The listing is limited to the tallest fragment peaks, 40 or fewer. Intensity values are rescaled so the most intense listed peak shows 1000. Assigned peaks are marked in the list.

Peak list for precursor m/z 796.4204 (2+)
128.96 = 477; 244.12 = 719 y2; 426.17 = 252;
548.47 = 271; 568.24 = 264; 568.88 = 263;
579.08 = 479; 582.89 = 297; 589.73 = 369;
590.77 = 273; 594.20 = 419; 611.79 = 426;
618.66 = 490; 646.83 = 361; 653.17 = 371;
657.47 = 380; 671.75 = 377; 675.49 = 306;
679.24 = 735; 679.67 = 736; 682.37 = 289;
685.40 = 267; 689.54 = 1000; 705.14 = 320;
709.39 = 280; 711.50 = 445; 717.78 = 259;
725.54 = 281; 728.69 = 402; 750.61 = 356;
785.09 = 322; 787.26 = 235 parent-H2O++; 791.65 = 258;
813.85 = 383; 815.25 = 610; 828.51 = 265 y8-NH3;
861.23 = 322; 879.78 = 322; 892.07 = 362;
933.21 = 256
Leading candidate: KVNELYNETVSAPK - low, 60%
Neutral mass: 1590.826 Da

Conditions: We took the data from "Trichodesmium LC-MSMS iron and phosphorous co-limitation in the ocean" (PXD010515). The sample analysed here came from Trichodesmium erythraeum IMS101. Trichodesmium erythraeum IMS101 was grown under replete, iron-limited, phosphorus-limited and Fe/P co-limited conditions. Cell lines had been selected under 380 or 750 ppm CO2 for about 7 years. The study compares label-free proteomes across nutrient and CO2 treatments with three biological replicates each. The sample: strain: IMS101. Digestion enzyme: trypsin. The instrument used was Orbitrap Fusion. Fragment masses are of low resolution, good to about 0.5 m/z.